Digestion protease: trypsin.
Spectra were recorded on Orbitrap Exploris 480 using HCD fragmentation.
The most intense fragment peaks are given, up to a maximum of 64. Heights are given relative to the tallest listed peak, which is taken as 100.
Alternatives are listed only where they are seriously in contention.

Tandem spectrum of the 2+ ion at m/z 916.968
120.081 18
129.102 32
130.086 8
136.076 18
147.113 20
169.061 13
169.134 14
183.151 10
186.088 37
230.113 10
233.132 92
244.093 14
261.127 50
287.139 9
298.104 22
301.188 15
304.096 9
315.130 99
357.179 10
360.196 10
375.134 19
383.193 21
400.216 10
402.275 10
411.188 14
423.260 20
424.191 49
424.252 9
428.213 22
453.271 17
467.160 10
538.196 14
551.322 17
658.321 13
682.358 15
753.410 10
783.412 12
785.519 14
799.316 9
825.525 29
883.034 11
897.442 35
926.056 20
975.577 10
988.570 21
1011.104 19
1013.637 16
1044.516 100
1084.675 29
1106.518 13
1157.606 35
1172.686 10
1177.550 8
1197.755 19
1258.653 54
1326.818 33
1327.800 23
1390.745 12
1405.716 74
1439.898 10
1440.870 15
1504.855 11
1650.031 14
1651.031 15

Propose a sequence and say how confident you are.
1. ANEIFTIFNTMQYIK (confidence 0.99)

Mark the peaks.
[(147.11, "y1"), (423.26, "y3"), (551.32, "y4"), (682.36, "y5"), (783.41, "y6"), (897.44, "y7"), (1044.52, "y8"), (1157.61, "y9"), (1258.65, "y10"), (1405.72, "y11"), (186.09, "b2"), (315.13, "b3"), (428.21, "b4"), (129.10, "y1-H2O"), (130.09, "y1-NH3"), (169.06, "b2-NH3"), (298.10, "b3-NH3"), (411.19, "b4-NH3"), (658.32, "b6-H2O"), (287.14, "a3"), (400.22, "a4"), (244.09, "internal NE"), (357.18, "internal NEI"), (120.08, "F immonium"), (136.08, "Y immonium")]

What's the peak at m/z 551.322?
The ion y4 gives the peak at m/z 551.322; it corresponds to the last 4 residues (QYIK), charge 1+.

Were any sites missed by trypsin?
There are none.